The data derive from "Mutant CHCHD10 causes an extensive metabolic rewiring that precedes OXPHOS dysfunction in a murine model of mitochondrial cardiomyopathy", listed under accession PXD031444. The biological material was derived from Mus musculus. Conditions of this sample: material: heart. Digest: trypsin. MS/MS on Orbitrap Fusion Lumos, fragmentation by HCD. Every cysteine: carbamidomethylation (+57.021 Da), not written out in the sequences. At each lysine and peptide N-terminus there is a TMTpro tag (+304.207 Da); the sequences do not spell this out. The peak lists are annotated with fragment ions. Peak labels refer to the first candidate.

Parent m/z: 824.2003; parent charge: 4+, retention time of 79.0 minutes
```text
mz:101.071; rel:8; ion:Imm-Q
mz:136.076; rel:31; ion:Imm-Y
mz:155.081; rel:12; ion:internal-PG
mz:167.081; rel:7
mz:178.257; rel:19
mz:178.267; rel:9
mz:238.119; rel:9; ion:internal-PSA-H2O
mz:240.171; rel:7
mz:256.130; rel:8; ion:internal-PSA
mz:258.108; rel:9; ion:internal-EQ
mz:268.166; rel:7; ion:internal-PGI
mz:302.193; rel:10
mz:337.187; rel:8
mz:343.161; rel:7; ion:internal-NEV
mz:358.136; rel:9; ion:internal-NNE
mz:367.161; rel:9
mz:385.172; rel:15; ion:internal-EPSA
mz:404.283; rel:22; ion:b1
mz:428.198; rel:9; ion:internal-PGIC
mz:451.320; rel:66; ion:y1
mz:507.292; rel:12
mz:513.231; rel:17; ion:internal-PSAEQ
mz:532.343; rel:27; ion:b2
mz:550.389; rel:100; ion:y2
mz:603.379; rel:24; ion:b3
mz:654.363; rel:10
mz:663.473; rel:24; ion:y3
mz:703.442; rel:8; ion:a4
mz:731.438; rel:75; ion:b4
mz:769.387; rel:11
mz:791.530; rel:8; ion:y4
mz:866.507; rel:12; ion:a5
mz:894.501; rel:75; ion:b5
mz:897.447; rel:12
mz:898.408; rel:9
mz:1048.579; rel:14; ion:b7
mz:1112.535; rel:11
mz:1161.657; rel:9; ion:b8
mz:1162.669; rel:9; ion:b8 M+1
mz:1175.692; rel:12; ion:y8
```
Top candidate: VQAQYPGICINNEVVEPSAEQIVK
Estimated probability: 99%
Modifications: only the fixed ones; Chemical formula: C133[13C]14H239N33[15N]4O45S; Precursor mass error: +3.0 ppm; Explained intensity: 83%; Source protein: Histamine N-methyltransferase (Hnmt, Q91VF2); Order taken from the database: P6-G7, C9-E16, P17-E20